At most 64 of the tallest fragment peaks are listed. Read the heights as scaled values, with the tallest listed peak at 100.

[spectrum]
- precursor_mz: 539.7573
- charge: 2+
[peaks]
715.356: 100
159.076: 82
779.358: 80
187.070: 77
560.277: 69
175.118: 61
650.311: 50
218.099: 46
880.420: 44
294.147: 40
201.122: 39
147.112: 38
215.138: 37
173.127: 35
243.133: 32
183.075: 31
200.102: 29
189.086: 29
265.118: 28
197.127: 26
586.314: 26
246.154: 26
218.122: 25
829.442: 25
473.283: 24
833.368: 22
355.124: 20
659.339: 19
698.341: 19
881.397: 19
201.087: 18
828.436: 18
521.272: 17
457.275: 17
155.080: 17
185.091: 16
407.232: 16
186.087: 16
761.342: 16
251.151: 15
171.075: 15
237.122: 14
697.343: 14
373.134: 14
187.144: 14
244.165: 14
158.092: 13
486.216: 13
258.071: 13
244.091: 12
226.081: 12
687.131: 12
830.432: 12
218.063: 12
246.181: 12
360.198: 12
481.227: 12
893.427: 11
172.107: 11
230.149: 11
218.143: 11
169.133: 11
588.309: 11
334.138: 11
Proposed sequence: GEIEENLM(ox)K (high, 99%)
Modified residues: oxidation on M8; Calculated monoisotopic mass: 1077.5012 Da; Precursor error: -1.1 ppm; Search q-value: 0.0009; Protein's organism: Homo sapiens; Order taken from the database: G1-E2
What each peak is: 147.11 y1+, 159.08 a2+, 187.07 b2+, 230.15 y2-CH4SO+, 294.15 y2+, 355.12 int(EEN-H2O), 373.13 int(EEN), 407.23 y3+, 457.28 y4-CH4SO+, 486.22 int(IEEN), 521.27 y4+, 586.31 y5-CH4SO+, 650.31 y5+, 715.36 y6-CH4SO+, 761.34 y6-H2O+, 779.36 y6+

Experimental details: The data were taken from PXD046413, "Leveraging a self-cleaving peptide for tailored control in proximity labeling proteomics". Taxon: Homo sapiens. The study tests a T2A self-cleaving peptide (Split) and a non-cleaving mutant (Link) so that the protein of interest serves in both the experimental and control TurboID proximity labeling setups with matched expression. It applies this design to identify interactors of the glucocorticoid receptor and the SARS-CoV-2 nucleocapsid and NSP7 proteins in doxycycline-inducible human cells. Sample details: material: cells; extract: streptavidin pull-down of biotinylated proteins. Proteolytic enzyme: trypsin. Mass spectrometer: Q Exactive HF. The software merged each recognised isotope cluster into one peak at charge 1.